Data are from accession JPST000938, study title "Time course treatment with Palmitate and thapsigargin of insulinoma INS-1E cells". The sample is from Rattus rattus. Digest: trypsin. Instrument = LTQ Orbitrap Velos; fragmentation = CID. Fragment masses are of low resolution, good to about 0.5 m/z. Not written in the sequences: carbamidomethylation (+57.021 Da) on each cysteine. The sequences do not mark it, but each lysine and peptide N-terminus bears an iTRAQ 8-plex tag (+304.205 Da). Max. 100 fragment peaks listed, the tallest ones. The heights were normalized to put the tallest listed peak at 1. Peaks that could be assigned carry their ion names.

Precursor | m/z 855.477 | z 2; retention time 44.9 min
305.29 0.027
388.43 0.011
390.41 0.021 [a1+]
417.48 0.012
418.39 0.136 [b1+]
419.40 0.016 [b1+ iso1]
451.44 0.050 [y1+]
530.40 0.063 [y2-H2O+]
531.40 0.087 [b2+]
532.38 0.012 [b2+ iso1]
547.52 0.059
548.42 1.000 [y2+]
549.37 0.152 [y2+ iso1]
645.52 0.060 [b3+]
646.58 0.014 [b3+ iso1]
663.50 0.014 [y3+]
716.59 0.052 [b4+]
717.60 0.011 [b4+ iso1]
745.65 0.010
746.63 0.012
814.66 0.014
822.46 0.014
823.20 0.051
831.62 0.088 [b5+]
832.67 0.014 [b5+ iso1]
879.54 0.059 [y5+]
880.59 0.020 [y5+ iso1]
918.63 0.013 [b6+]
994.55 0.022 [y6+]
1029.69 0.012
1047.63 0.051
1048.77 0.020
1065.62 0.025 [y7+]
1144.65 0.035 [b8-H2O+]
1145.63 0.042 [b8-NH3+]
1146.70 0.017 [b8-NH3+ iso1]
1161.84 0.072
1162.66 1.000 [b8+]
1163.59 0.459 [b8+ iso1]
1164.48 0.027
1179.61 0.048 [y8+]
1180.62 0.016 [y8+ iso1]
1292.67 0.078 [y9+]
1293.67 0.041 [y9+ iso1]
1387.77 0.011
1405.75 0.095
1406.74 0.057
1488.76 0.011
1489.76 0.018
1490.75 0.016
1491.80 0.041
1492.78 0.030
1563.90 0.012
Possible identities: {"IINADSEDPK": "secure"}
Share of listed intensity explained: 84%
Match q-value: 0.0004
Source protein: 26S proteasome regulatory subunit 7 (Psmc2, Q63347)
Residues: 101-110
Precursor neutral mass: 1708.939 Da